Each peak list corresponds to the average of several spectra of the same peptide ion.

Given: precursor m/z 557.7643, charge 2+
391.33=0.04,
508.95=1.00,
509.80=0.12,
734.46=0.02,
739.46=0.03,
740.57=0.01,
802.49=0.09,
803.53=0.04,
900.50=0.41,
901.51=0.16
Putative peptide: TLS[Phospho]DNLLMK
Probability: 85%
Not ruled out: T[Phospho]LSDNLLMK (prob. 5%)
Mods: phosphorylation on S3
Share of listed intensity explained: 92%
Backbone bonds with an ion: 2 of 8
Labelled peaks, assuming the first: 391.33 = y3+, 900.50 = y7+, 802.49 = y7-H3PO4+, 739.46 = b7-H3PO4+, 508.95 = prec-H3PO4++, 740.57 = b7-H3PO4+ M+1, 803.53 = y7-H3PO4+ M+1, 901.51 = y7+ M+1

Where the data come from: Species sampled: Plasmodium falciparum. Fragmentation method: CID. Low-resolution MS/MS; allow 0.5 m/z on fragment masses.